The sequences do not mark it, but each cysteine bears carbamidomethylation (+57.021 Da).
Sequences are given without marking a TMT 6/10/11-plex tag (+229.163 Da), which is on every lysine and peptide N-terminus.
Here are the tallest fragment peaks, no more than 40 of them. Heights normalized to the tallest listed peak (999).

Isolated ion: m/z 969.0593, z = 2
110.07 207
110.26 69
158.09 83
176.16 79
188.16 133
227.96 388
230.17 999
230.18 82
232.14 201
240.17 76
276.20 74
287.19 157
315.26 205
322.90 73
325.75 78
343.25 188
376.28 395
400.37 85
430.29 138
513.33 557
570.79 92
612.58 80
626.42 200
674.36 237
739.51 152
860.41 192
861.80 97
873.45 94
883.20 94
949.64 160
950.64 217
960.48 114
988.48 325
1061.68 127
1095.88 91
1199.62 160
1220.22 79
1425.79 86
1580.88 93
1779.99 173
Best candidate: ISEDGEQPLLLHK (confidence 99%)
PTMs: only the fixed ones
Chemical formula: C81[13C]8H147N19[15N]2O26
Error: +0.3 ppm
Matched intensity: 57%
Bond coverage: 9 of 12
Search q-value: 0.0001
Protein match: Female sterile (1) M3 (fs(1)M3, Q9W451)
Taxon: Drosophila melanogaster
Measured neutral mass: 1936.104 Da
Stretches of unproven order: E3-D4, G5-E6, P8-L9
Annotation:
376.28  y1
513.33  y2
626.42  y3
739.51  y4
949.64  y6
343.25  b1
430.29  b2
674.36  b4
860.41  b6
988.48  b7
315.26  a1
960.48  a7
110.07  imm. H
230.17  cleaved tag

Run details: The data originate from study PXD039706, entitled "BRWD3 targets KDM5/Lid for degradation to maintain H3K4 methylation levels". Biological source: Drosophila melanogaster. 18-24 h embryos lysed in NP40 buffer; anti-HA magnetic bead IP; methanol/chloroform precipitation, trypsin digestion, TMT10plex labelling, pooled; MudPIT (C18/SCX) nanoLC-MS/MS with data-dependent HCD on Orbitrap. Recorded for this sample: material: embryos; time: 18-24 h after egg laying; extract: anti-HA immunoprecipitation; mixed conditions: BRWD3-HA IP and Oregon-R control IP, 3 replicates each. Proteins were proteolysed with trypsin. How were the spectra acquired? On Orbitrap Fusion, using HCD.